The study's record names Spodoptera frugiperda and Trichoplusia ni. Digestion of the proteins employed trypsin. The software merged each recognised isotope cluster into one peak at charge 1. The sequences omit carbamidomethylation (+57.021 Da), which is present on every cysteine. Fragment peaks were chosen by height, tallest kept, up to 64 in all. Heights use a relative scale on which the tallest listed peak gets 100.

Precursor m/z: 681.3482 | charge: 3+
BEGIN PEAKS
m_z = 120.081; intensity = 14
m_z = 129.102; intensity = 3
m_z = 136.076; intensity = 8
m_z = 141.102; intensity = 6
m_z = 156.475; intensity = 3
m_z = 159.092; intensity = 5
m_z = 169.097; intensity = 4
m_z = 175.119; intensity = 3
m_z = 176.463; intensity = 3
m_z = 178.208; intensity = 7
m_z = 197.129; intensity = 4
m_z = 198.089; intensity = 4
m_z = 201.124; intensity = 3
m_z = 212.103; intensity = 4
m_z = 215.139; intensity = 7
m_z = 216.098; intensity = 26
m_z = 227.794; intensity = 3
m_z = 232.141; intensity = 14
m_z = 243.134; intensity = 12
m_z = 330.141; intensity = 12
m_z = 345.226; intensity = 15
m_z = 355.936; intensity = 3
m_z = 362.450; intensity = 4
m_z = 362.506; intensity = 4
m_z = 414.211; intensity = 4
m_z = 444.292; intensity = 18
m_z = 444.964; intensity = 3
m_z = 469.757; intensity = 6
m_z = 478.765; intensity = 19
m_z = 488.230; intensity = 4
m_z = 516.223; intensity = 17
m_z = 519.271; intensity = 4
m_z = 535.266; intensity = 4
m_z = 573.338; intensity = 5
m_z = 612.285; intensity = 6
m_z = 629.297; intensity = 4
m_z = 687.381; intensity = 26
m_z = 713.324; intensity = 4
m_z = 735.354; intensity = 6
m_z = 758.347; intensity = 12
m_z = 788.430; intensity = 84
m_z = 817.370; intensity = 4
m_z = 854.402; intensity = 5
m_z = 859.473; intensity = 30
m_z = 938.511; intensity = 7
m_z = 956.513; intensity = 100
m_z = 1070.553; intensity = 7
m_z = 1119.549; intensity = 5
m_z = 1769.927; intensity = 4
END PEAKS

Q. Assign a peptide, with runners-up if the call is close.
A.
1) TNNWIELTNPATNEVIGR (confidence 0.99)

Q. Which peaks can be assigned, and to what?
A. y1 175.119, y2 232.141, y3 345.226, y4 444.292, y5 573.338, y6 687.381, y7 788.430, y8 859.473, y9 956.513, y9(2+) 478.765, y10 1070.553, b2 216.098, b3 330.141, b4 516.223, b5 629.297, b6 758.347, y9-18 938.511, y9-18(2+) 469.757, b2-18 198.089, b5-17 612.285, b7-17 854.402, a4 488.230, int(PA-28) 141.102, int(PA) 169.097, int(LT-18) 197.129, int(NP) 212.103, int(LT) 215.139, int(IE) 243.134, int(NWI) 414.211, immonium W 159.092

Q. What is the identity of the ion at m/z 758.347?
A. That peak, m/z 758.347, is b6: the first 6 residues (TNNWIE), charge 1+.

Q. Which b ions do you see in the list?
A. b2, b3, b4, b5 and b6.

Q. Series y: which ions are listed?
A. y1, y2, y3, y4, y5, y6, y7, y8, y9 and y10.